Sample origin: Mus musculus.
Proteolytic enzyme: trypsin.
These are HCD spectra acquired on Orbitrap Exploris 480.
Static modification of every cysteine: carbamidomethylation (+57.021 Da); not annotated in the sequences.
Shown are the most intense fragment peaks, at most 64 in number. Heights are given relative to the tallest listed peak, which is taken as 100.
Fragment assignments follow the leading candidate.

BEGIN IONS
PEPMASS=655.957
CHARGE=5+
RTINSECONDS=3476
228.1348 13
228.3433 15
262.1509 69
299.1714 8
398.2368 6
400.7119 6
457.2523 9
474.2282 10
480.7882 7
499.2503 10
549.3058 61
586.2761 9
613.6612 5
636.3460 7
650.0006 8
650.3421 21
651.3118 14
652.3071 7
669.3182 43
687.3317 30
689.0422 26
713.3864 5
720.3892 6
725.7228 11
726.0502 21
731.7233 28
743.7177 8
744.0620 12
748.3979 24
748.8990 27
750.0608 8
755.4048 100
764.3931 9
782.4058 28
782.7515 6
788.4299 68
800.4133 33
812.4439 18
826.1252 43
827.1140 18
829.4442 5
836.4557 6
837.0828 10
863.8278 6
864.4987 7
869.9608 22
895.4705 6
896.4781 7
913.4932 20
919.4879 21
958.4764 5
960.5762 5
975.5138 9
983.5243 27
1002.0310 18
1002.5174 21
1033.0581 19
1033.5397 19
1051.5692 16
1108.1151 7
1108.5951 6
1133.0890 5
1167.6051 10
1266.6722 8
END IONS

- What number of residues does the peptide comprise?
  Residues: 31.

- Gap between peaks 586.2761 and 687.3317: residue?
  Gap 101.0556: threonine (T), residue mass 101.0477.

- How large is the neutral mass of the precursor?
  The neutral mass is 3274.749 Da, from (m/z − 1.00728) × 5.

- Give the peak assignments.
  {"262.1509": "y(2)", "474.2282": "y(4)", "549.3058": "y(9)^2", "650.3421": "y(11)^2", "748.3979": "y(13)^2", "812.4439": "y(14)^2", "869.9608": "y(15)^2", "919.4879": "y(16)^2", "983.5243": "y(17)^2", "1033.0581": "y(18)^2", "689.0422": "y(18)^3", "731.7233": "y(19)^3", "755.4048": "y(20)^3", "788.4299": "y(21)^3", "826.1252": "y(22)^3", "863.8278": "y(23)^3", "499.2503": "b(6)", "586.2761": "b(7)", "687.3317": "b(8)", "800.4133": "b(9)", "913.4932": "b(10)", "669.3182": "b(8)-H2O", "782.4058": "b(9)-H2O", "228.1348": "internal QV", "299.1714": "internal VAQ", "398.2368": "internal VAQV", "748.8990": "y(13)^2+i"}

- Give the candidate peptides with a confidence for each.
  SPVAGSSTILVAQVQVDKPVSDLRKPEPDSR
Confidence: 98%

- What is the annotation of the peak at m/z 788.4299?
  m/z 788.4299 is due to y(21)^3, that is, the last 21 residues (VAQVQVDKPVSDLRKPEPDSR), charge 3+.

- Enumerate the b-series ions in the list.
  b6, b7, b8, b9 and b10.

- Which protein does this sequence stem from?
  Ly6g6f protein (Ly6g6f, B2RXM6), residues 53 to 83.

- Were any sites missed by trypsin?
  The number of missed sites is 1: after R24.